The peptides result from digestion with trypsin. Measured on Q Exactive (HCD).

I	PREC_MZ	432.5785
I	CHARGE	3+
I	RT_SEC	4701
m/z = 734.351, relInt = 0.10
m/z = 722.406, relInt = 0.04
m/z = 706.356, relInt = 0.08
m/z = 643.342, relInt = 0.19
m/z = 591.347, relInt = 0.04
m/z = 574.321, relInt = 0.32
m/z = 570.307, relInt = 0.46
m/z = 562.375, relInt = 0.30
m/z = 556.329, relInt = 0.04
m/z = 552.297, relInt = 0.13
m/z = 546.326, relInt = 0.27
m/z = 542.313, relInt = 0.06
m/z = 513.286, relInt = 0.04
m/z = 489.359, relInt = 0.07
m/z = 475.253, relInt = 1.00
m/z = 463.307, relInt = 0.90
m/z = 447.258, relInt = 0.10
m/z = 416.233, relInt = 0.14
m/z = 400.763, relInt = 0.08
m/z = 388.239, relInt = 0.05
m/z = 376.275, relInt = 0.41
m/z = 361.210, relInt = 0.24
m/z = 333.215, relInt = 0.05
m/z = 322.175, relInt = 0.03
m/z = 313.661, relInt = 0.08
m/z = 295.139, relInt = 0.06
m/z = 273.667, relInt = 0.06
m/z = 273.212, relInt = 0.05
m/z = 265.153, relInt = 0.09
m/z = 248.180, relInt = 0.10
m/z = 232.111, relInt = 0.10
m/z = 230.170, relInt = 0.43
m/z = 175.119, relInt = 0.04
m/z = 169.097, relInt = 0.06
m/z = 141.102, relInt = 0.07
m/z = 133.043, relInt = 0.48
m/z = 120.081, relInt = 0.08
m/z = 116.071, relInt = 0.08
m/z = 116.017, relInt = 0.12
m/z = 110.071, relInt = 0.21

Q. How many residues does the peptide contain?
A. Residues: 7.

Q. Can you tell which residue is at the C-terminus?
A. Lysine, symbol K.

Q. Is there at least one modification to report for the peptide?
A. Yes, a TMT 6/10/11-plex tag on the N-terminus, carbamidomethylation on C4 and a TMT 6/10/11-plex tag on K7.

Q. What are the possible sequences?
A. [TMT6plex]-MNVC[Carbamidomethyl]VSK[TMT6plex]
Confidence in the match: confident, 99%

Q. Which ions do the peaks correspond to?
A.
133.04,immonium C(cam)
230.17,whole tag
333.22,a1
361.21,b1
376.28,y1
447.26,a2
463.31,y2
475.25,b2
546.33,a3
562.38,y3
574.32,b3
706.36,a4
722.41,y4
734.35,b4

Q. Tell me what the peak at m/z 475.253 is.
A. m/z 475.253 corresponds to b2, i.e. the first 2 residues (MN), charge 1+.

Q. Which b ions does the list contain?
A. b1, b2, b3 and b4.

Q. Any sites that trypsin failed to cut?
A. Missed sites: 0.

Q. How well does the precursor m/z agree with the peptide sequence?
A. That is an error of -0.5 ppm, since the calculated m/z is 432.5787.